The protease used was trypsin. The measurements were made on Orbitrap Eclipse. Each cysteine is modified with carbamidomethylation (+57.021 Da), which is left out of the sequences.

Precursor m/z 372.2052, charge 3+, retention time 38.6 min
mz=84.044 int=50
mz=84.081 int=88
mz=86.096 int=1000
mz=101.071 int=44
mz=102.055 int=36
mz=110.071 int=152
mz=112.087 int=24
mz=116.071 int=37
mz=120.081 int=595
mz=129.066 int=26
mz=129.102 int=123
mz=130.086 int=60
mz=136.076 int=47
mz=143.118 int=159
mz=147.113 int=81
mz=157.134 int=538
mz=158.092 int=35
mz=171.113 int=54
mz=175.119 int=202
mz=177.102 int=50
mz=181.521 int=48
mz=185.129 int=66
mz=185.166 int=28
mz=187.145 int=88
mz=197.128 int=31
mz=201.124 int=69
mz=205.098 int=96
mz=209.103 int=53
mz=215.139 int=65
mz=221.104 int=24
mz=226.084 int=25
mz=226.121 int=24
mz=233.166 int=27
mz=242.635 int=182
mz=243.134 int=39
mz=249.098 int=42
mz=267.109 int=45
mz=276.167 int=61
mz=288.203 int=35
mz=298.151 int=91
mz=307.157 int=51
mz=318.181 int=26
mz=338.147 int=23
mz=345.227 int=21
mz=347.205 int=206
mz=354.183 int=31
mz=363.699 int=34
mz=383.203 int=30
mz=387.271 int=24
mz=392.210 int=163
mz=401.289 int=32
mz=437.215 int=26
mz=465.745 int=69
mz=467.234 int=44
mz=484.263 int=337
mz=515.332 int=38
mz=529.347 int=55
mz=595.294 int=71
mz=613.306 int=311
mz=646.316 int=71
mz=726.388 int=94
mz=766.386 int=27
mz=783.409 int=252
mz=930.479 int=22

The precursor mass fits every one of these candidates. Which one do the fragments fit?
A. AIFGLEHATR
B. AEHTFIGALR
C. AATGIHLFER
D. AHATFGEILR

Best fit: A

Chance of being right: 0.99
Identified fragments: {"84.044": "imm(E-H2O)", "86.096": "imm(L/I)", "102.055": "imm(E)", "110.071": "imm(H)", "112.087": "imm(R-NH3)", "120.081": "imm(F)", "143.118": "int. GL-CO", "157.134": "a2", "158.092": "y1-NH3", "171.113": "int. GL", "175.119": "y1", "177.102": "int. FG-CO", "185.129": "b2", "205.098": "int. FG", "209.103": "int. HA", "215.139": "int. LE-CO", "242.635": "y4²⁺", "243.134": "int. LE", "249.098": "int. EH-H2O", "267.109": "int. EH", "276.167": "y2", "298.151": "y5-H2O²⁺", "307.157": "y5²⁺", "318.181": "int. IFG", "338.147": "int. EHA", "347.205": "y3", "363.699": "y6²⁺", "383.203": "y7-H2O²⁺", "392.210": "y7²⁺", "437.215": "int. GLEH", "465.745": "y8²⁺", "467.234": "y4-NH3", "484.263": "y4", "595.294": "y5-H2O", "613.306": "y5", "726.388": "y6", "766.386": "y7-NH3", "783.409": "y7", "930.479": "y8"}